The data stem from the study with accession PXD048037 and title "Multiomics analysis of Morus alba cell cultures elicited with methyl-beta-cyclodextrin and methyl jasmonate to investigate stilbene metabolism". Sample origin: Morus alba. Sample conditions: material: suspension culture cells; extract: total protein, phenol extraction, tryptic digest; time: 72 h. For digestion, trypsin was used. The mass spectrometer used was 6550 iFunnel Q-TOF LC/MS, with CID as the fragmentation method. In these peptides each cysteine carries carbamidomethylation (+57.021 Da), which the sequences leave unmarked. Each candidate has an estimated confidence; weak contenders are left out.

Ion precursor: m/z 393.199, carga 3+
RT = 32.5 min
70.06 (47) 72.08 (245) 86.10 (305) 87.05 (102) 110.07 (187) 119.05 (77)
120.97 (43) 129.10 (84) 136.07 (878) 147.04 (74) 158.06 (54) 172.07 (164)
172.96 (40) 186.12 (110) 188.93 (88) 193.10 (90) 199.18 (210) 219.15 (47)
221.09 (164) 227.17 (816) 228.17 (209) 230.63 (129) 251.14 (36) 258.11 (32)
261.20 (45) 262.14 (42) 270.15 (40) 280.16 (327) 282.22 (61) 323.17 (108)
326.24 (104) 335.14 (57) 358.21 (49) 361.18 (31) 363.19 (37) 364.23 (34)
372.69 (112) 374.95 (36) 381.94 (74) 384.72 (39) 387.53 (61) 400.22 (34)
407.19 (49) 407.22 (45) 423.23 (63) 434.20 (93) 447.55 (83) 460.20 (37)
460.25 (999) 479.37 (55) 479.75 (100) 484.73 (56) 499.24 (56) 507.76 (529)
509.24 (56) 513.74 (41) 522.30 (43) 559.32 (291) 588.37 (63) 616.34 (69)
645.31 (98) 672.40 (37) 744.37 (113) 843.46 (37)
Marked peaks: immonium V = 72.08, immonium N = 87.05, immonium H = 110.07, immonium Y = 136.07, a(2) = 193.10, b(2) = 221.09, b(3) = 335.14, y(3) = 361.18, y(6)++ = 372.69, b(4) = 434.20, y(9)-NH3++ = 499.24, y(9)++ = 507.76, y(5) = 645.31, y(6) = 744.37, y(7) = 843.46
Matches:
1. YGNVVHFGER (confidence 0.98)
Chemical formula: C53H76N16O15; Calculated mass: 1176.5676 Da; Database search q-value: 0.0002; Precursor neutral mass: 1176.575 Da